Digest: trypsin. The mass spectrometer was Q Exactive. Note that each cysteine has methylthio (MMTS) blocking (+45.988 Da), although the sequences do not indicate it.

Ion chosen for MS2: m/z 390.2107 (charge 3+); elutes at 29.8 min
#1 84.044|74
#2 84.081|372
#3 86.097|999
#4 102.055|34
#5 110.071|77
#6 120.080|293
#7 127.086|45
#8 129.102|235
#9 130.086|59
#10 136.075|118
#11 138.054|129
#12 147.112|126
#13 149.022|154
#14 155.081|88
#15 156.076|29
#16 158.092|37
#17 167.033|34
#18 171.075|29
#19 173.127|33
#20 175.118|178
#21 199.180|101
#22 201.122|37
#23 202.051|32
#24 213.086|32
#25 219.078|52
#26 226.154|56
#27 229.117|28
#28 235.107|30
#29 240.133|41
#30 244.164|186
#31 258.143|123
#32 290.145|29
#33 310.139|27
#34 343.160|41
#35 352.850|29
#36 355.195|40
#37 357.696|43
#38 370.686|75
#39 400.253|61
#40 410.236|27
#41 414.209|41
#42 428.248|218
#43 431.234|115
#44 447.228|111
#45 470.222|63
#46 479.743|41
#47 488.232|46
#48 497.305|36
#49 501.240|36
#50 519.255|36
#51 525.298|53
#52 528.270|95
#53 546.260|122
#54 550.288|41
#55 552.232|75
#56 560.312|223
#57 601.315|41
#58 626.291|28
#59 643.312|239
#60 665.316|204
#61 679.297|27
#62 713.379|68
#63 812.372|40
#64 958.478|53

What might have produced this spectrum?
IPGSTPKDEPK
Match confidence: confident

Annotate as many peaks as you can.
ion	m/z
y1	147.112
y2	244.164
y4	488.232
y6	713.379
y9	958.478
y9²⁺	479.743
y10²⁺	528.270
b4	355.195
y1-H2O	129.102
y1-NH3	130.086
y2-H2O	226.154
y4-H2O	470.222
internal PGST	343.160
immonium E-H2O	84.044
immonium K-NH3	84.081
immonium L/I	86.097
immonium E	102.055

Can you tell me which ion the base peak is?
Identity of m/z 86.097: immonium L/I - the immonium ion of leucine or isoleucine.

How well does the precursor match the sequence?
The calculated value is m/z 390.2118, and the resulting error is -2.8 ppm.

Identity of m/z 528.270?
Ion y10²⁺ is the peak at m/z 528.270: the last 10 residues (PGSTPKDEPK), charge 2+.

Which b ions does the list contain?
b4.